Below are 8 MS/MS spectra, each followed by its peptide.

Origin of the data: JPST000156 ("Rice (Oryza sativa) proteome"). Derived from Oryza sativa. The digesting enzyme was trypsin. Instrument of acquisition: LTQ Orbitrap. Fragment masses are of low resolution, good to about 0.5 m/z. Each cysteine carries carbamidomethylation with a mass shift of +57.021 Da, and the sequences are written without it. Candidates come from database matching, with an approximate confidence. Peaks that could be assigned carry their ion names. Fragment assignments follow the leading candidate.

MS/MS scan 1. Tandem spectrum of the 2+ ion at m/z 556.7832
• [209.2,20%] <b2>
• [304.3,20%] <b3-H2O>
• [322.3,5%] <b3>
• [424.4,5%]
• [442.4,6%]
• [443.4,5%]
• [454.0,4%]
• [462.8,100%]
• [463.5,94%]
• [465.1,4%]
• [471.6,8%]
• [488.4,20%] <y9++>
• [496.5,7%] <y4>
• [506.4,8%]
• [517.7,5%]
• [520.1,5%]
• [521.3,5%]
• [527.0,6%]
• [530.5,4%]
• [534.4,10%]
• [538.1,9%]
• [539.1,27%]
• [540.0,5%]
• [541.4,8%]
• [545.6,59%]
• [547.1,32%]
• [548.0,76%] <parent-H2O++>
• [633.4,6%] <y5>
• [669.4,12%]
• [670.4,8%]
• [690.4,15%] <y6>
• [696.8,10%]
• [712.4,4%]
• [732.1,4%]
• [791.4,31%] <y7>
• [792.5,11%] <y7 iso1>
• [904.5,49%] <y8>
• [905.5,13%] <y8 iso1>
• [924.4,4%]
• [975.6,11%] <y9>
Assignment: HALTGHSFSR
Estimated confidence: almost certain, 99%
Formula: C48H73N17O14

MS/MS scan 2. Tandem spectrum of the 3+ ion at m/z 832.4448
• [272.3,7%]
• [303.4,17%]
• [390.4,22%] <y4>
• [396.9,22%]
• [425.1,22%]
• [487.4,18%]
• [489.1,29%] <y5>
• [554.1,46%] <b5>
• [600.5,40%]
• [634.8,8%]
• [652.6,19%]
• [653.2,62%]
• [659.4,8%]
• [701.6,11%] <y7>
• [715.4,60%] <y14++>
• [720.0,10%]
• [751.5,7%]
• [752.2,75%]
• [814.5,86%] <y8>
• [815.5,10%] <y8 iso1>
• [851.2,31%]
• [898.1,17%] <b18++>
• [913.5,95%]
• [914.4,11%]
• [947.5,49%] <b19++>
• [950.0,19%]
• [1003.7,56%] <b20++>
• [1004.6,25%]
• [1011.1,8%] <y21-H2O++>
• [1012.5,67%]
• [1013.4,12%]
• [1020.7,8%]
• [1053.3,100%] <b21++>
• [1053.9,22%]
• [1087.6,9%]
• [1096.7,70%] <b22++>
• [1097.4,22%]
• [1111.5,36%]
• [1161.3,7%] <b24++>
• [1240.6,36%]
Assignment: LTLEPAAGGEQSVIEADIVLVSAGR
Estimated confidence: highly likely, 90%
Formula: C108H183N29O38
Organism: Oryza sativa

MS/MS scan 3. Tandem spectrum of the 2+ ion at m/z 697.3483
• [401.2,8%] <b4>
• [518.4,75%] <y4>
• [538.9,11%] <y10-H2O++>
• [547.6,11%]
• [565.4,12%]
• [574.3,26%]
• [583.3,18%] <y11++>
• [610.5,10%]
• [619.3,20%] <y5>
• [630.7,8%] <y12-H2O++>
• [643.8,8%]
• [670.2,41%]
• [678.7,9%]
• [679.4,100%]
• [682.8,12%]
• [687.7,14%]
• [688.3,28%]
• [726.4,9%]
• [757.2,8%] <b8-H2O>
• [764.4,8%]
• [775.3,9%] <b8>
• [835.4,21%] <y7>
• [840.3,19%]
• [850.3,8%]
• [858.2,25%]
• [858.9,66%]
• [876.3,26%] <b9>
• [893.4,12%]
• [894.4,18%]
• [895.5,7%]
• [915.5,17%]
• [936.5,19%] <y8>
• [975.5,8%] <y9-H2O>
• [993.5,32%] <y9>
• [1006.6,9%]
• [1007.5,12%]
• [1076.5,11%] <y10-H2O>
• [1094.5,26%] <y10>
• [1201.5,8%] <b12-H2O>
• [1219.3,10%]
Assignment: DLATGTESTPFVR
Estimated confidence: almost certain, 99%
Formula: C60H96N16O22
Organism: Oryza sativa

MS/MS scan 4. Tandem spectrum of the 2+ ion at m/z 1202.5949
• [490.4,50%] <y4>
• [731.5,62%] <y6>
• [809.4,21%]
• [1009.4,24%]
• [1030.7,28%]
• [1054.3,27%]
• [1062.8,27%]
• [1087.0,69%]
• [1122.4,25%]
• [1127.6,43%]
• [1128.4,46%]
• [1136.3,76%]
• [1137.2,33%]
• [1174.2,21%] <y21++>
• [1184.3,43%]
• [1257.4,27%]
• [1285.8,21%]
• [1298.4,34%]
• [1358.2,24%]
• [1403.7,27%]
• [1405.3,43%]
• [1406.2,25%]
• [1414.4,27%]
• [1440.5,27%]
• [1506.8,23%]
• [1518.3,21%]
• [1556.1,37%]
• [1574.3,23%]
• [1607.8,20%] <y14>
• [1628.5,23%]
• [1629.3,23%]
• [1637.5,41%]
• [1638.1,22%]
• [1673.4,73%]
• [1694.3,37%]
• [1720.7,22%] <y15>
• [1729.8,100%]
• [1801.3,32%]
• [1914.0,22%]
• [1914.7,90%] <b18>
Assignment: GVDLDALLDMSTDDLVQLFPAR
Estimated confidence: highly likely, 90%
Formula: C105H170N26O36S

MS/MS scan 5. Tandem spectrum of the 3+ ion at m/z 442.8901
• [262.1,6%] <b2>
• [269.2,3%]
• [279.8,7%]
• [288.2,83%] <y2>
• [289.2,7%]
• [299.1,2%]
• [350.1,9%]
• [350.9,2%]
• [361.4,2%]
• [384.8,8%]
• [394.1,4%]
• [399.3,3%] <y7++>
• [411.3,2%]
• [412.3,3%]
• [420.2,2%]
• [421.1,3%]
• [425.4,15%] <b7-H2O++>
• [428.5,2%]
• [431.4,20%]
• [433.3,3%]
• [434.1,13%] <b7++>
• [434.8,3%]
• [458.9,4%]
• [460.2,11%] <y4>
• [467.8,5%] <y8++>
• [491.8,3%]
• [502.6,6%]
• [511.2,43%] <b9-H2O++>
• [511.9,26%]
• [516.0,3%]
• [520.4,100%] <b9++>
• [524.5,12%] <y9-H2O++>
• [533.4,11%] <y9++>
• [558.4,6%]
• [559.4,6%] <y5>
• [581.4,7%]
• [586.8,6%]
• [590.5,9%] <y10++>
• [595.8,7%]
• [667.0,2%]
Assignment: FNMHHTVGDIR
Estimated confidence: almost certain, 99%
Formula: C57H87N19O16S

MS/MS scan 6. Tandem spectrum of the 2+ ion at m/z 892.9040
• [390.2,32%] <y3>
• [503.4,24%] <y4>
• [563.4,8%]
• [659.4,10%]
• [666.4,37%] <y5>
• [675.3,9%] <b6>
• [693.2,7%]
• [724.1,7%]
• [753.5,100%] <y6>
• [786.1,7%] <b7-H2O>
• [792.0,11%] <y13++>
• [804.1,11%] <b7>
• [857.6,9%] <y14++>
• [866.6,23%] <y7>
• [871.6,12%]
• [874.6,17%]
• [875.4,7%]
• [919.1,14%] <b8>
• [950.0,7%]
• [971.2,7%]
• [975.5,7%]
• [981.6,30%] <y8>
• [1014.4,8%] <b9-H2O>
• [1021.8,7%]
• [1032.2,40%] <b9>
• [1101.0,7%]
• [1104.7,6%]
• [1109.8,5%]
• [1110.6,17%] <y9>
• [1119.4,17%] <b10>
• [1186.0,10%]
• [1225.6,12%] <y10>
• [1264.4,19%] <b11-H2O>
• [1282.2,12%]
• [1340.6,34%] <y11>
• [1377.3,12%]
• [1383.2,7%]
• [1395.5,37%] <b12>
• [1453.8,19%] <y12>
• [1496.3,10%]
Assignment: AMELDDEDISYLTNR
Estimated confidence: almost certain, 99%
Formula: C74H117N19O30S

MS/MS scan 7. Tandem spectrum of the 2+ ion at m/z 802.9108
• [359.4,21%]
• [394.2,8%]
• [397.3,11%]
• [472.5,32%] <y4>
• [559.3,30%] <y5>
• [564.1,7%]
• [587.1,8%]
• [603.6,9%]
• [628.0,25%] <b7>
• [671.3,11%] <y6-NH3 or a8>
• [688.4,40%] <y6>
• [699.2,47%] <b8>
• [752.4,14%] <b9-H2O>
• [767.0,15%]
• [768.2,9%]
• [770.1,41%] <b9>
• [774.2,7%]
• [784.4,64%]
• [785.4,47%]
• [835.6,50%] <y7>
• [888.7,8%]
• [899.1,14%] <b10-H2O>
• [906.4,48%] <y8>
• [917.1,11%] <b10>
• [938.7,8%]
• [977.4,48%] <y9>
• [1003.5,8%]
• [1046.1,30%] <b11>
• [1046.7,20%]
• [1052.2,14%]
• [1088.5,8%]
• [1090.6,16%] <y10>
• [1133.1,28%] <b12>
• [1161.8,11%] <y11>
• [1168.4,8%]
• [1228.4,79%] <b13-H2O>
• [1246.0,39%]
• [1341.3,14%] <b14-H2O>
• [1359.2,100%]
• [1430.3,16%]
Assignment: DAAGEALAAFESLLAR
Estimated confidence: almost certain, 99%
Formula: C70H113N19O24
Organism: Oryza sativa

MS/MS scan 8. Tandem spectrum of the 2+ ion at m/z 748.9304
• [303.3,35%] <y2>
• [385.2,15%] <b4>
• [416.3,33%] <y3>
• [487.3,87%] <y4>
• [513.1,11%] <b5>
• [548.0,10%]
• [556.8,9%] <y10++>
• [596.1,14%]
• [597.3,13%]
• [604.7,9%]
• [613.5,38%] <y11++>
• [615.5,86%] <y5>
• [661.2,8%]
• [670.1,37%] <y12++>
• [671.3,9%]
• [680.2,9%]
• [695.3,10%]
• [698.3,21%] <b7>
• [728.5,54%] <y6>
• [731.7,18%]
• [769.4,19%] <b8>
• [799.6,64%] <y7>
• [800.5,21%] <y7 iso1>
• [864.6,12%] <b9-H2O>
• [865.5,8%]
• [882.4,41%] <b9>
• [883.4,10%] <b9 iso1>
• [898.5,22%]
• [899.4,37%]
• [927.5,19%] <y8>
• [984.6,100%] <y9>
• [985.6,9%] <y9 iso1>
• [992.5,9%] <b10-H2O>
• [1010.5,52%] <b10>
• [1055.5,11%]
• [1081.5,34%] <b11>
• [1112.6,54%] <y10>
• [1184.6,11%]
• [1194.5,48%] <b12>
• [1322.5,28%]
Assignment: SALLQGQALQALQR
Estimated confidence: almost certain, 99%
Formula: C64H113N21O20
Organism: Oryza sativa